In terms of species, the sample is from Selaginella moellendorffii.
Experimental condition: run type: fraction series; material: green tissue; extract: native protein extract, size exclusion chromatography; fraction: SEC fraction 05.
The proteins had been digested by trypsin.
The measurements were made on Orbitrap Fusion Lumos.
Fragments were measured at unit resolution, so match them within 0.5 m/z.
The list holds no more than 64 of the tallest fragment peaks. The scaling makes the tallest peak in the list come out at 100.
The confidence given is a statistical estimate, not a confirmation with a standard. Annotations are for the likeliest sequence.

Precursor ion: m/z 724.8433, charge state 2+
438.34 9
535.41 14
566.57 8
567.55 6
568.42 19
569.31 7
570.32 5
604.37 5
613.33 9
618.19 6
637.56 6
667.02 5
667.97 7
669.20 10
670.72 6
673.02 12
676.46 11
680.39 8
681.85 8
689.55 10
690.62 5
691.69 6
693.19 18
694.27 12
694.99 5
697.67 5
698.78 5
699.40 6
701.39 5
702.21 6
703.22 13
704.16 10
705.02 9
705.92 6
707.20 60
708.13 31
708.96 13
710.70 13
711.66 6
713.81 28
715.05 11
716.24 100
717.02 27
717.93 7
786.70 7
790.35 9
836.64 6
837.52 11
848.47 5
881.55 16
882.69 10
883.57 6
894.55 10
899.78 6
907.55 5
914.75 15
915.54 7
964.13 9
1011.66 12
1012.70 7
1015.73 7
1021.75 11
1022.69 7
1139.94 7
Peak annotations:
m/z 438.34: y4+
m/z 566.57: y5+ +Q
m/z 680.39: y6+ +N
m/z 881.55: y8+ +SN
m/z 568.42: b5+
m/z 1011.66: b9+
m/z 716.24: parent-H2O++
m/z 569.31: b5+ iso1
m/z 882.69: y8+ iso1
m/z 1012.70: b9+ iso1
Candidate: [-17.0265]-QLQNTSNNQGAYK
Confidence: near certain, 98%
Formula: C60H93N19O23
Error: +2.0 ppm
Explained intensity: 26%
Measured neutral mass: 1447.672 Da
Order taken from the database: Q1-T5, S6-N7, G10-K13